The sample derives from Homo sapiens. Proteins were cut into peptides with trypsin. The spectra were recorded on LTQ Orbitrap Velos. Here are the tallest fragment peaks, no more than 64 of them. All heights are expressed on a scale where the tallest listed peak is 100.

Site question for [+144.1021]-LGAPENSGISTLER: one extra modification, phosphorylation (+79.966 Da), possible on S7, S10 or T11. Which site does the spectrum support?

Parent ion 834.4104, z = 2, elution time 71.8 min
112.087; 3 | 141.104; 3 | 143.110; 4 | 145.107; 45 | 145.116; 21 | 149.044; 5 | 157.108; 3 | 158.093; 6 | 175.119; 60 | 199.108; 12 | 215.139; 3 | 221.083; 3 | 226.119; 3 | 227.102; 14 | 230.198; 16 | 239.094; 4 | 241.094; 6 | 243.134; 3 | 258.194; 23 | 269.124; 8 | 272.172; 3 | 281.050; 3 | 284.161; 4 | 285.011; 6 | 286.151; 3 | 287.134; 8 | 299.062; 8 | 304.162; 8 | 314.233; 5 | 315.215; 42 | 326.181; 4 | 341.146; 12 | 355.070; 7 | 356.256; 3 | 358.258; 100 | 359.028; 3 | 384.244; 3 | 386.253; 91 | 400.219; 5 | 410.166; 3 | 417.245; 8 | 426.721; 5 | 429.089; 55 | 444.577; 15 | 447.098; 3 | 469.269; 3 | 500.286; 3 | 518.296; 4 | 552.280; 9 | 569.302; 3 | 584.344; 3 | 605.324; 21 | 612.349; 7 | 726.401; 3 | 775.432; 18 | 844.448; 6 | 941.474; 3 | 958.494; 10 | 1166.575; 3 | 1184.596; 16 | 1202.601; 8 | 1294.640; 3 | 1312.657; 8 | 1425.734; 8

It sits on S7: [+144.1021]-LGAPENS[+79.9663]GISTLER. A fit to y(5) at 605.324 and y(7) at 775.432 is obtained with S7 and not with S10. What is seen for y(4) at 518.296, y(5) at 605.324 and y(7) at 775.432 fits S7 and does not fit T11.

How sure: 99%
Identified fragments: immonium R-NH3 (112.087), intact tag (145.107), y(1)-H2O (157.108), y(1)-NH3 (158.093), y(1) (175.119), PE-CO internal (199.108), TL internal (215.139), GAP internal (226.119), PE internal (227.102), a(1) (230.198), LE internal (243.134), b(1) (258.194), y(2)-H2O (286.151), y(2)-NH3 (287.134), y(2) (304.162), b(2) (315.215), PEN internal (341.146), a(3) (358.258), b(3) (386.253), y(3)-NH3 (400.219), y(3) (417.245), y(4)-H2O (500.286), y(4) (518.296), a(5) (584.344), y(5) (605.324), b(5) (612.349), y(7) (775.432), y(8)-H3PO4 (844.448), y(9)-H3PO4 (958.494), y(11)-H3PO4 (1184.596), y(13)-H3PO4 (1312.657)